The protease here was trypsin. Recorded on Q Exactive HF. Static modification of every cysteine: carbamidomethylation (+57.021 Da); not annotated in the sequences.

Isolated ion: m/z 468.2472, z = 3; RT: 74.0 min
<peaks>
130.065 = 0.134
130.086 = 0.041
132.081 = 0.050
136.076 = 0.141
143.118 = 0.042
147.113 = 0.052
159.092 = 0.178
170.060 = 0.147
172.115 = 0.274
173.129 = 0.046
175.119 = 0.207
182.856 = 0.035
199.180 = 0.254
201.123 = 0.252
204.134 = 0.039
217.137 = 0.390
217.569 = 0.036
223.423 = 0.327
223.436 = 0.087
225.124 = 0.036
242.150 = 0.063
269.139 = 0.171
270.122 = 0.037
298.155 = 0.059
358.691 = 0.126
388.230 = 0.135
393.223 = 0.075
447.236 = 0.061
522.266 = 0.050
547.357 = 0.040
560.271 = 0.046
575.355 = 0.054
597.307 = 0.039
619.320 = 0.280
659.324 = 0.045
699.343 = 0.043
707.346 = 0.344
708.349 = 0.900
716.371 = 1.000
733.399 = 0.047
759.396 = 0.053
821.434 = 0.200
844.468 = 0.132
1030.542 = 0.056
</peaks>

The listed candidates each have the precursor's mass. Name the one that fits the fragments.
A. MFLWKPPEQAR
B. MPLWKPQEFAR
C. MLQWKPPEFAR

C, sequence MLQWKPPEFAR. Matched b and y ions per candidate: 1 for A, 3 for B and 8 for C.

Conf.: firm, 99%
Annotated peaks: 175.119 = y1, 393.223 = y3, 522.266 = y4, 619.320 = y5, 716.371 = y6, 358.691 = y6^2, 844.468 = y7, 1030.542 = y8, 699.343 = y6-NH3, 217.137 = a2, 159.092 = imm W